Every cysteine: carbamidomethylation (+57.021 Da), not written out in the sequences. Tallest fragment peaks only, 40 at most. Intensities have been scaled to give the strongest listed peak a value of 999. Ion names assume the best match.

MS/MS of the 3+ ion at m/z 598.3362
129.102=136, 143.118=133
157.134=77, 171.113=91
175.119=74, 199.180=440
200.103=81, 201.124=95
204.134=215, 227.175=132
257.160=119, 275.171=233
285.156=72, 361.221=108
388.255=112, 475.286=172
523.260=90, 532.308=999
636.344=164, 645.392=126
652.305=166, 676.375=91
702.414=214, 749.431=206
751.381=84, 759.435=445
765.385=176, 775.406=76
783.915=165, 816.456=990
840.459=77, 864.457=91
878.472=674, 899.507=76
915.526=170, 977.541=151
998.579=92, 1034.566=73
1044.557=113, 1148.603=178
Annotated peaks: 204.134 y(2); 275.171 y(3); 388.255 y(4); 475.286 y(5); 532.308 y(6); 645.392 y(7); 702.414 y(8); 759.435 y(9); 816.456 y(10); 915.526 y(11); 676.375 y(15)²⁺; 783.915 y(17)²⁺; 840.459 y(18)²⁺; 227.175 b(2); 636.344 b(6); 749.431 b(7); 878.472 b(8); 977.541 b(9); 1034.566 b(10); 1148.603 b(12); 129.102 y(1)-H2O; 257.160 y(3)-H2O; 775.406 y(17)-NH3²⁺; 199.180 a(2); 143.118 internal GI-CO; 171.113 internal GI; 201.124 internal SL; 285.156 internal GGGL
Top candidate: LLNTHGIEVGGGLGSLAGK, probability 0.99
Modified residues: none | Molecular formula: C78H133N23O25 | Calculated monoisotopic mass: 1791.9843 Da | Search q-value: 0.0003 | Measured neutral mass: 1791.987 Da | Residues whose order the peaks leave open: N3-T4, H5-G6, G18-K19

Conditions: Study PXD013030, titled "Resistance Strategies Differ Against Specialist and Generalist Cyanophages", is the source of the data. The enzyme used for digestion was trypsin. Fragmentation by HCD; spectra measured on Q Exactive.